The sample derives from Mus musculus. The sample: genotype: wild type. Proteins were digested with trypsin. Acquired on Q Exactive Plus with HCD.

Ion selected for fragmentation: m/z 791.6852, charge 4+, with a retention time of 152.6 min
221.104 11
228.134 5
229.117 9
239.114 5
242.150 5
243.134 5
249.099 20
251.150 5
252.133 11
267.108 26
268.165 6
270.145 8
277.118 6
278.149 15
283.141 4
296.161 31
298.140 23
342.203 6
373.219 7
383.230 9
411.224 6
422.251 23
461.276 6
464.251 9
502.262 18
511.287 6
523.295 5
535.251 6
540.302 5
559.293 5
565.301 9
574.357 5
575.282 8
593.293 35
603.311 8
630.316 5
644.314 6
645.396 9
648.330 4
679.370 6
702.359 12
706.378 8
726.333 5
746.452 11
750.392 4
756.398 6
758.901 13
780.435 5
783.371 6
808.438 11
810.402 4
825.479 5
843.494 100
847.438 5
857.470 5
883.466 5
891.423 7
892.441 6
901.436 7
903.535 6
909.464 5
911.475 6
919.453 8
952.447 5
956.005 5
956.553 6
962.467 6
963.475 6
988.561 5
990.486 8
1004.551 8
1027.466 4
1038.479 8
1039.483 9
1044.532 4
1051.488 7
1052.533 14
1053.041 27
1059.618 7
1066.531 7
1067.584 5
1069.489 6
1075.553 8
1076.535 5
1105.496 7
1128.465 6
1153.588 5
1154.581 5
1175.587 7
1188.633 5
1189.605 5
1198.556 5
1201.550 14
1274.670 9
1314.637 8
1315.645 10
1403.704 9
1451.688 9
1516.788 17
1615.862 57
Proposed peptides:
#1 LATFWHYAK(+57.02)VELVPPTPAEIPTAIQSVK: 85%
Intensity explained: 51% | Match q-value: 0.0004 | From protein: ATP synthase F(0) complex subunit g, mitochondrial (Atp5mg, Q9CPQ8) | Order not fixed by the main ion series: L1-H6, P14-T16, A18-I20, Q25-K28
Assigned peaks:
843.494,y8
1615.862,b13
593.293,int(PPTPAE)
296.161,int(PPT)
298.140,int(PAE)
422.251,y8²⁺
1516.788,b12
278.149,int(PPT-H2O)
758.901,b12²⁺
702.359,b11²⁺
252.133,int(TPA-H2O)
808.438,b13²⁺
746.452,y7
464.251,int(PPTPA)
645.396,y6
383.230,int(IPTA)
1274.670,b10
1403.704,b11
919.453,b7
1004.551,b17²⁺
270.145,int(TPA)
990.486,b8
901.436,b7-H2O
1175.587,b9
342.203,int(VEL)
411.224,int(PAEI)
461.276,y4
756.398,b6
511.287,int(PTAIQ)
268.165,b3-H2O
825.479,y8-H2O
574.357,y5
956.005,b16²⁺
750.392,b12-NH3²⁺